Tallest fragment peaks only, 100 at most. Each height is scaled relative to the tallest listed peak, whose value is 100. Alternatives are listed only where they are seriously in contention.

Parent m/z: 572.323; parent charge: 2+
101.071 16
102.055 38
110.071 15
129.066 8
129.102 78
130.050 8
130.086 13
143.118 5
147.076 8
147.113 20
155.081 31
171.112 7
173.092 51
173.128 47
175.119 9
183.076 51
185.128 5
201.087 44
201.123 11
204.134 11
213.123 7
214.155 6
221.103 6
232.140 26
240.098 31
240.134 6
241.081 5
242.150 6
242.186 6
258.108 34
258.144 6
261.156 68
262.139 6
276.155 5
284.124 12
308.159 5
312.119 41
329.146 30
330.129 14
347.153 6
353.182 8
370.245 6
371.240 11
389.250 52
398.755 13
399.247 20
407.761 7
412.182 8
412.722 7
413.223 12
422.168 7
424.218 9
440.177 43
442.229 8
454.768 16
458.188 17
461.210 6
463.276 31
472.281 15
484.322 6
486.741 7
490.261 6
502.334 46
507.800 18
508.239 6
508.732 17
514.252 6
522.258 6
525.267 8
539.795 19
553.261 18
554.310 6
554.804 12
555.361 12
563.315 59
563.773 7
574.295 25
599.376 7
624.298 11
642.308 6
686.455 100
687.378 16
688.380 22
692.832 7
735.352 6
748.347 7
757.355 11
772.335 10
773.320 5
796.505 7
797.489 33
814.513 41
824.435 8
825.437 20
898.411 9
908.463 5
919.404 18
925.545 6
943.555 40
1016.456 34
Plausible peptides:
#1 EAEQLALKGGK - low, 50%
#2 EAEQIALKGGK - low, 50%
The I/L forms fit the peaks equally well.
Neutral mass: 1142.631 Da
Peaks accounted for for the first candidate: 101.071 (immonium Q), 102.055 (a1), 129.102 (y1-18), 130.086 (y1-17), 147.113 (y1), 173.092 (a2), 183.076 (b2-18), 185.128 (int LA), 201.087 (b2), 204.134 (y2), 214.155 (int QL-28), 240.098 (int EQ-18), 242.150 (int QL), 242.186 (int LK), 258.108 (int EQ), 261.156 (y3), 312.119 (b3-18), 329.146 (int AEQ), 330.129 (b3), 370.245 (int ALKG), 371.240 (y4-18), 389.250 (y4), 399.247 (y8-17(2+)), 407.761 (y8(2+)), 440.177 (b4-18), 442.229 (int AEQL), 458.188 (b4), 463.276 (y9-18(2+)), 472.281 (y9(2+)), 490.261 (b10-18(2+)), 502.334 (y5), 507.800 (y10(2+)), 553.261 (b5-18), 563.315 (parent-18(2+)), 624.298 (b6-18), 642.308 (b6), 686.455 (y7), 797.489 (y8-17), 814.513 (y8), 925.545 (y9-18), 943.555 (y9)

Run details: The specimen is from Homo sapiens. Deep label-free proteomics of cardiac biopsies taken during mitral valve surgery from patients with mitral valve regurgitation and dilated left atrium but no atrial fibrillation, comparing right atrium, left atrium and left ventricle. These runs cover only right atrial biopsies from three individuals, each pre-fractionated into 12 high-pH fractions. Recorded for this sample: material: right atrium biopsy; clinical group: mitral valve regurgitation; fraction: 7. Protein cleavage by trypsin. Run on Q Exactive, fragmented with HCD.